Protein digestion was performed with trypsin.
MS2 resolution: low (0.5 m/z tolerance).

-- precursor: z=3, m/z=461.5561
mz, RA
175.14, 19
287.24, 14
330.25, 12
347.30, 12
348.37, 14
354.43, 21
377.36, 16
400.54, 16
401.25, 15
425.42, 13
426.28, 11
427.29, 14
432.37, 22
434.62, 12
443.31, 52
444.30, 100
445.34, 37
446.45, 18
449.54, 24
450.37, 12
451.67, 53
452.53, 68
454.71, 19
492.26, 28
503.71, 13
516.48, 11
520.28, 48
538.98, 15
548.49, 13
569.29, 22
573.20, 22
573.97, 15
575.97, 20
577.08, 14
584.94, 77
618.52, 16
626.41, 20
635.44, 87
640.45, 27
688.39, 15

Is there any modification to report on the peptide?
No modification to report.

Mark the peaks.
175.14 is y1 | 377.36 is y3 | 492.26 is y4 | 503.71 is b9++ | 584.94 is y10++ | 635.44 is y11++

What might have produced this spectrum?
ITAHTYGFDAMR (0.99)

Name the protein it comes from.
CARD domain-containing protein (A0A8W8LDD1), residues 1256 to 1267; it is shared, with other genes numbering 2.

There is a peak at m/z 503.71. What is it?
For m/z 503.71, the assignment is b9++: the first 9 residues (ITAHTYGFD), charge 2+.

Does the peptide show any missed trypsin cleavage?
None present.

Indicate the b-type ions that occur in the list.
b9.